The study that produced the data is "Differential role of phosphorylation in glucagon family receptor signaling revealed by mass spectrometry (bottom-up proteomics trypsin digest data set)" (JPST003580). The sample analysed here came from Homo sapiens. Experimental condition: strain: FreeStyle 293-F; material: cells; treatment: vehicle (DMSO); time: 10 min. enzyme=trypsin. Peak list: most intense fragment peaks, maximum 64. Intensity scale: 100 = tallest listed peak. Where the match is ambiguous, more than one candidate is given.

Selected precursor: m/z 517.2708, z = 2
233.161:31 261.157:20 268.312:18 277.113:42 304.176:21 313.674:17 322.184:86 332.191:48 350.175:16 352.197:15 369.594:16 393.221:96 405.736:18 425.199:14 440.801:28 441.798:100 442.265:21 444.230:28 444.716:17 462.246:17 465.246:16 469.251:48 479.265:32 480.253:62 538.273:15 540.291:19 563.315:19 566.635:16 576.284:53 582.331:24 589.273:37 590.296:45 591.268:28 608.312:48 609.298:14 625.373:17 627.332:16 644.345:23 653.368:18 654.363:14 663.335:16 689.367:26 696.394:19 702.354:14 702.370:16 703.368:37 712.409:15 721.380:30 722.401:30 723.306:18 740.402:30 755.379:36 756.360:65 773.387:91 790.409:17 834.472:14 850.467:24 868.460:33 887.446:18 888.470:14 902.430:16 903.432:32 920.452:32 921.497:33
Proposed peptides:
#1 LFALHASQF (prob. 99%)
PTMs: none | Cleavages seen: 8 of 8 | Protein's organism: Homo sapiens | Cleavage: one end was not made by the enzyme | Order not shown by the fragments: none
Identified fragments:
233.16 a2
261.16 b2
277.11 y2-17
322.18 int. ALH
332.19 b3
393.22 int. ALHA
469.25 int. FALH
582.33 b5
589.27 y5
625.37 a6
653.37 b6
702.35 y6
712.41 a7
722.40 b7-18
740.40 b7
755.38 y7-18
756.36 y7-17
773.39 y7
850.47 b8-18
868.46 b8
902.43 y8-18
903.43 y8-17
920.45 y8